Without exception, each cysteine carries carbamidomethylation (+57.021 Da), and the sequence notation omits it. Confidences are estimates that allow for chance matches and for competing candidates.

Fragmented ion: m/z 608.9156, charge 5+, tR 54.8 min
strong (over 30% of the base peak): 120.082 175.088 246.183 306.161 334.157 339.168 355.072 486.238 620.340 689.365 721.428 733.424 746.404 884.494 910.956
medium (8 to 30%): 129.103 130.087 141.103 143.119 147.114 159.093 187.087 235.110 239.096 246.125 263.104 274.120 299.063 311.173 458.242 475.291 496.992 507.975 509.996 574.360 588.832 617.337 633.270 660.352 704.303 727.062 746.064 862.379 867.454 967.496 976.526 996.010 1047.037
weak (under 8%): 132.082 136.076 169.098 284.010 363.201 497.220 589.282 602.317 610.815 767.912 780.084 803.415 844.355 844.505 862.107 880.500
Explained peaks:
147.114,y_1 +K
246.183,y_2 +V
617.337,y_15(3+)
660.352,y_16(3+) +E
689.365,y_17(3+) +S
727.062,y_18(3+) +L
746.064,y_19(3+) +G
169.098,b_2 +AP
589.282,b_5 +SWF
704.303,b_6 +D
862.379,b_8 +TG
129.103,y_1-18
130.087,y_1-17
844.355,b_8-18
141.103,a_2
633.270,PSWFD internal
120.082,immonium F
159.093,immonium W
746.404,y_19(3+) M+1
Possible identities:
* APSWFDTGLSEMRLEKDRFSVNLDVK, high
Calculated monoisotopic mass: 3039.5124 Da | Share of listed intensity explained: 32% | Bond coverage: 10 of 25 | Source protein: Alpha-crystallin B chain (CRYAB, P02511) | Location: 57-82 | Neutral mass: 3039.542 Da

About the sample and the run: This one is from Homo sapiens. Cleavage enzyme: trypsin. MS2 fragmentation method: HCD.